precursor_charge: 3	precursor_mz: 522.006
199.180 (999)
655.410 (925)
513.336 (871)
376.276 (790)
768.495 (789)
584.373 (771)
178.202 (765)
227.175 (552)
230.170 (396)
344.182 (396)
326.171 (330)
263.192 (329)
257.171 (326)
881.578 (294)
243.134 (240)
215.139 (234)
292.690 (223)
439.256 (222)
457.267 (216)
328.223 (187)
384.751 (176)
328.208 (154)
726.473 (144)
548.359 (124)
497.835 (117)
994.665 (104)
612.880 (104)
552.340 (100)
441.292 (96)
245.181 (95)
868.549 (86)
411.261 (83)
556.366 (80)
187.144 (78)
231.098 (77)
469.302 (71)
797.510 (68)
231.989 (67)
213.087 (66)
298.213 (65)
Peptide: ILLETLLLAAHK(tmt) 99%
PTMs: a TMT 6/10/11-plex tag on K12 | Calculated mass: 1562.9963 Da | Bond coverage: 10 of 11 | From protein: Glucokinase regulatory protein (Gckr, Q91X44) | Location: 268-279 | Taxon: Mus musculus | Order taken from the database: none
Peak assignments:
199.180 (999) <a2>
655.410 (925) <y4>
513.336 (871) <y2>
376.276 (790) <y1>
768.495 (789) <y5>
584.373 (771) <y3>
178.202 (765) <unknown>
227.175 (552) <b2>
230.170 (396) <tag ion>
344.182 (396) <int. LET>
326.171 (330) <int. LET-18>
263.192 (329) <unknown>
257.171 (326) <y2^2>
881.578 (294) <y6>
243.134 (240) <int. LE>
215.139 (234) <int. TL>
292.690 (223) <y3^2>
439.256 (222) <unknown>
457.267 (216) <int. LLET>
328.223 (187) <int. TLL>
384.751 (176) <y5^2>
328.208 (154) <y4^2>
726.473 (144) <unknown>
548.359 (124) <y8^2>
497.835 (117) <y7^2>
994.665 (104) <y7>
612.880 (104) <y9^2>
552.340 (100) <b5-18>
441.292 (96) <y6^2>
245.181 (95) <unknown>
868.549 (86) <unknown>
411.261 (83) <unknown>
556.366 (80) <unknown>
187.144 (78) <int. TL-28>
231.098 (77) <int. ET>
469.302 (71) <b4>
797.510 (68) <unknown>
231.989 (67) <unknown>
213.087 (66) <int. ET-18>
298.213 (65) <int. LLA>

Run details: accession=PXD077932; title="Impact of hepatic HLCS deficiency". The analysed material came from Mus musculus. Recorded for this sample: run type: fraction series; material: liver; genotype: Hlcs floxed; time: 24 h fasted; tmt mix: eGFP-injected control and iCre-injected Hlcs liver knockout; fraction: 23. Peptides were produced with trypsin as the protease. The instrument in this experiment was Orbitrap Fusion Lumos; ions were fragmented by HCD.